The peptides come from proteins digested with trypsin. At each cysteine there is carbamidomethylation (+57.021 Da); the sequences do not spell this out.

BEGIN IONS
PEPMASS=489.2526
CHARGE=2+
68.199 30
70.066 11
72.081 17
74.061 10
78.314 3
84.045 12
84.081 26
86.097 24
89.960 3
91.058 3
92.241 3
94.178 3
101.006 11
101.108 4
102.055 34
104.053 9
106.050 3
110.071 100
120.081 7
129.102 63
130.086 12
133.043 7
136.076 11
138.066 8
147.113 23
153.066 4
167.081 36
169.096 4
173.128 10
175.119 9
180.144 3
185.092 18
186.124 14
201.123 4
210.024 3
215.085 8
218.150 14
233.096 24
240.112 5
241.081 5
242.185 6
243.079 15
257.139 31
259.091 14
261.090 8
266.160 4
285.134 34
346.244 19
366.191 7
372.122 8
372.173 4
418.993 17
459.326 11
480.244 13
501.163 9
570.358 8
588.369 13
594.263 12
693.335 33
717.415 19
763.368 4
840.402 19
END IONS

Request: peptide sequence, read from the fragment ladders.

From precursor m/z 489.2526 and charge 2+, the neutral mass comes to 976.491 Da.

Reading from the C-terminal end, the y series starts at water plus a proton (19.018):
y1 147.113: +128.095 = K
y2 218.150: +71.037 = A
y3 346.244: +128.094 = K
y4 459.326: +113.082 = L/I
y5 588.369: +129.043 = E
y6 717.415: +129.046 = E
From the last y ion to the whole peptide (MH+): 260.08 = tentatively E + M, order unknown

So far the sequence reads <260.08>EELKAK, with masses in place of the unread parts. L stands for leucine or isoleucine, which have the same mass.

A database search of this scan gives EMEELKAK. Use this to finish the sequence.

260.08: EM, 260.083 by calculation
Whole peptide: calculated 976.490 Da, measured 976.491.

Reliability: confident, 99%
Labelled peaks: 84.045: imm E-18; 84.081: imm K-17; 86.097: imm L/I; 101.108: imm K; 102.055: a(1); 104.053: imm M; 129.102: y(1)-18; 130.086: y(1)-17; 147.113: y(1); 201.123: y(2)-17; 218.150: y(2); 233.096: a(2); 243.079: b(2)-18; 261.090: b(2); 346.244: y(3); 372.122: b(3)-18; 372.173: b(6)-17^2; 459.326: y(4); 480.244: parent-18^2; 501.163: b(4)-18; 570.358: y(5)-18; 588.369: y(5); 717.415: y(6)